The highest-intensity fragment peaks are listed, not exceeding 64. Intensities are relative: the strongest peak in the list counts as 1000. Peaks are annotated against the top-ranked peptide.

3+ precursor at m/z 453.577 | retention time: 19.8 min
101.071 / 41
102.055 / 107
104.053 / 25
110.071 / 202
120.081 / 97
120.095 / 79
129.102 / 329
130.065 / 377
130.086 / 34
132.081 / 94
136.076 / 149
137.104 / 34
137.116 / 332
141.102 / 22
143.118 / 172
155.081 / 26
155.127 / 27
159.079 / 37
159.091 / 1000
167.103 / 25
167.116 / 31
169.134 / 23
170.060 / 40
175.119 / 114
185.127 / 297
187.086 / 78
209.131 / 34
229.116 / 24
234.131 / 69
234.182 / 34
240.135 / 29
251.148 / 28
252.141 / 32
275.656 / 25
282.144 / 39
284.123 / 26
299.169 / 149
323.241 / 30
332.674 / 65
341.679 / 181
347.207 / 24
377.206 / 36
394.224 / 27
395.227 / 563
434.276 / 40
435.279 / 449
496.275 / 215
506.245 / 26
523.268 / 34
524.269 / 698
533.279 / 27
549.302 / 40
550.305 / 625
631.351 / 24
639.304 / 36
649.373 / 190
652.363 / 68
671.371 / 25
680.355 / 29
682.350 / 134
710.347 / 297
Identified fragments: 185.127 (y1 +R[Label:13C(6)15N(4)]), 299.169 (y2 +N), 435.279 (y3 +K[Label:13C(6)15N(2)]), 550.305 (y4 +D), 275.656 (y4 2+), 649.373 (y5 +V), 395.227 (b3 +R[Label:13C(6)15N(4)]LD), 524.269 (b4 +E), 710.347 (b5 +W), 167.116 (y1-H2O), 282.144 (y2-NH3), 533.279 (y4-NH3), 496.275 (a4), 682.350 (a5), 229.116 (internal LD), 252.141 (internal DK[Label:13C(6)15N(2)]), 102.055 (Imm-E), 159.091 (Imm-W)
Candidate peptides:
1) R[Label:13C(6)15N(4)]LDEWVDK[Label:13C(6)15N(2)]NR[Label:13C(6)15N(4)] (prob. 99%)
Modified residues: a heavy SILAC label on R1, a heavy SILAC label on K8 and a heavy SILAC label on R10; Calculated monoisotopic mass: 1357.7097 Da; Explained intensity: 60%; Bonds covered: 7 of 9; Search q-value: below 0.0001; Source protein: Histone acetyltransferase KAT8 (KAT8, Q9H7Z6); Residues whose order the peaks leave open: R1-D3

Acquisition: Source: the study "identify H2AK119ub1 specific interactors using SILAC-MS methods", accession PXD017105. Species of origin: Homo sapiens. Enzymatic digestion was performed using trypsin. Instrument: Q Exactive (fragmentation by HCD).